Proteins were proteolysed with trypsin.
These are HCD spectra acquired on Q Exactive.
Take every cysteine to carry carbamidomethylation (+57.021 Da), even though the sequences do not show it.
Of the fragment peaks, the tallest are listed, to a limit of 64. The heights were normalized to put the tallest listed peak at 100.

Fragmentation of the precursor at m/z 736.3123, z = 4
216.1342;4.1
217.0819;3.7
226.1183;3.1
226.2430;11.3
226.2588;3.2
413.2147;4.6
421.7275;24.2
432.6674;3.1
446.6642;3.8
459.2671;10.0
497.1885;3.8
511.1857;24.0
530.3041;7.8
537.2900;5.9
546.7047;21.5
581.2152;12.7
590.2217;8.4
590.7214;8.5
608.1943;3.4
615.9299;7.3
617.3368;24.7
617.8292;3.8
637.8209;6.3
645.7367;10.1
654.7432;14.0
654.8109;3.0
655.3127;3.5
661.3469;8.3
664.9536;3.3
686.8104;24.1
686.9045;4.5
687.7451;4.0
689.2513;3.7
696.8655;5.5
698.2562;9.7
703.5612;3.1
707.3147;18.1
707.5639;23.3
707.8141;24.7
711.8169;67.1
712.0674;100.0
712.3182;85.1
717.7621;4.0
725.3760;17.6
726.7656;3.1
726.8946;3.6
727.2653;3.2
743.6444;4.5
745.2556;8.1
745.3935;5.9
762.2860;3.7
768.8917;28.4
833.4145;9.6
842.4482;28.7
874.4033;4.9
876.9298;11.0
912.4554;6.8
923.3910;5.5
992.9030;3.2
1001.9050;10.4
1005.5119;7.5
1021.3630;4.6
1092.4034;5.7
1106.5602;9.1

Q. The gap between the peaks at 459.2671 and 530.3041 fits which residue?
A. It works out to 71.0370, which fits alanine (A) (residue mass 71.0371).

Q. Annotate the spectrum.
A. 459.27 -> y_4, 530.30 -> y_5, 617.34 -> y_6, 745.39 -> y_7, 842.45 -> y_8, 421.73 -> y_8++, 1005.51 -> y_9, 1106.56 -> y_10, 617.83 -> y_11++, 661.35 -> y_12++, 696.87 -> y_13++, 725.38 -> y_14++, 768.89 -> y_15++, 833.41 -> y_16++, 876.93 -> y_17++, 912.46 -> y_18++, 413.21 -> y_8-NH3++, 608.19 -> b_5-H3PO4, 745.26 -> b_6-H3PO4, 446.66 -> b_7-H3PO4++, 1021.36 -> b_8-H3PO4, 511.19 -> b_8-H3PO4++, 1092.40 -> b_9-H3PO4, 546.70 -> b_9-H3PO4++, 590.22 -> b_10-H3PO4++, 654.74 -> b_11-H3PO4++, 698.26 -> b_12-H3PO4++, 726.77 -> b_13-H3PO4++, 762.29 -> b_14-H3PO4++, 1001.91 -> b_18-H3PO4++, 711.82 -> precursor-H3PO4++++, 216.13 -> internal SK, 217.08 -> internal SE, 226.12 -> internal PQ, 590.72 -> b_10-H3PO4++ M+1, 712.07 -> precursor-H3PO4++++ M+1, 712.32 -> precursor-H3PO4++++ M+2, 727.27 -> b_13-H3PO4++ M+1

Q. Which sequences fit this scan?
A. (+42.01)-S(+79.97)DDEHHFEASESGASKTYPQSAGNIR (prob. 0.99)

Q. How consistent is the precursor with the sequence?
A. Using the theoretical m/z of 736.3111, one obtains an error of +1.7 ppm.

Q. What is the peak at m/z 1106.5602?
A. The ion observed at m/z 1106.5602 is y_10. It represents the last 10 residues (TYPQSAGNIR), charge 1+.